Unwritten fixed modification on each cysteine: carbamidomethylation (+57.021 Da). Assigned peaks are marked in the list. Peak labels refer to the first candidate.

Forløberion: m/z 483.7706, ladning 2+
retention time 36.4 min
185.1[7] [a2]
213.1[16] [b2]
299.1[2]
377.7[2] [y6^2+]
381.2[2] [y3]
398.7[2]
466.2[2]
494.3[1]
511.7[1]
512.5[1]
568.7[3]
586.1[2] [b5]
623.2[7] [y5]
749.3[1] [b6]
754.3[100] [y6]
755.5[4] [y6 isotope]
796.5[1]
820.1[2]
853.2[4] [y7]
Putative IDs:
- IVMELYAK | 0.99
Modifications: none | Mass error: +1.1 ppm | Explained intensity: 91% | Bonds covered: 5 of 7 | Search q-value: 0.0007 | Protein: Peptidyl-prolyl cis-trans isomerase (Os02g0121300, A0A0P0VE12) | Taxon: Oryza sativa | Measured neutral mass: 965.527 Da | Residues the ladder does not order: E4-L5, A7-K8

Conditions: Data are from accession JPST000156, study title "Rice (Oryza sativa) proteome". Origin (species): Oryza sativa. Sample details: material: undifferentiated cultured cells; extract: tryptic digest; fraction: SCX flow-through. The proteins underwent trypsin digestion. Setup: LTQ Orbitrap, CID. Low-resolution MS/MS; allow 0.5 m/z on fragment masses.